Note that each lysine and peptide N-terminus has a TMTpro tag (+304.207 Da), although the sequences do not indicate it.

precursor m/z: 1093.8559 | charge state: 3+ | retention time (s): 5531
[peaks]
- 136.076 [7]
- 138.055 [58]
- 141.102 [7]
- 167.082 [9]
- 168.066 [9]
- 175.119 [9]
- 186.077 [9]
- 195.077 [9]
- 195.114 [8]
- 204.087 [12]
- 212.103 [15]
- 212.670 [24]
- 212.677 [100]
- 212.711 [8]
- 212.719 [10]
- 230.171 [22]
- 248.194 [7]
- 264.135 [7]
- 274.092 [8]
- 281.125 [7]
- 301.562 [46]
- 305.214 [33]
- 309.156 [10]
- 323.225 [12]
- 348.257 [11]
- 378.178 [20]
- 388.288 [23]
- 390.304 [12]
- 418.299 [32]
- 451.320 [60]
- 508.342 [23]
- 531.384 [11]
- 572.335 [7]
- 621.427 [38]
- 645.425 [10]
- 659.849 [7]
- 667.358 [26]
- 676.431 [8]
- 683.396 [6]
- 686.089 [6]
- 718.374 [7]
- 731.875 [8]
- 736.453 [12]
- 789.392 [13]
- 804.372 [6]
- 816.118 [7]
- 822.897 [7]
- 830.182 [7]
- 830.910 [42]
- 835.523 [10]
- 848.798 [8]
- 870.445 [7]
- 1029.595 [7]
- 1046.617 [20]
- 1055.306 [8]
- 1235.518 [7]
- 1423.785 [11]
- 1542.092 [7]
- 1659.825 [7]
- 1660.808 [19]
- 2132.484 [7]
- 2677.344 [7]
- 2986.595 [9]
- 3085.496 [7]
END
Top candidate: LLNSTNRDDEDT(+79.97)PPNS(+79.97)PNVDLGK
Match probability: 99%
Modified residues: phosphorylation on T12 and phosphorylation on S16
Monoisotopic mass: 3278.5354 Da
Precursor mass error: +3.2 ppm
Intensity explained: 40%
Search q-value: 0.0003
From protein: FYVE, RhoGEF and PH domain-containing protein 1 (Fgd1, P52734)
Precursor neutral mass: 3278.546 Da
Peak identities:
m/z 305.21: whole tag
m/z 309.16: internal PPN
m/z 390.30: a1
m/z 418.30: b1
m/z 451.32: y1
m/z 508.34: y2
m/z 531.38: b2
m/z 621.43: y3
m/z 645.43: b3
m/z 667.36: b9^2
m/z 731.88: b10^2
m/z 736.45: y4
m/z 789.39: b11^2
m/z 830.91: b12-H3PO4^2
m/z 835.52: y5
m/z 1029.60: y7-NH3
m/z 1046.62: y7
m/z 1423.79: y11-H3PO4
m/z 1660.81: b12-H3PO4

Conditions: Biological source: Mus musculus. Recorded for this sample: material: brain. The peptides come from proteins digested with trypsin. The measurements used Q Exactive HF as the mass spectrometer and HCD for fragmentation.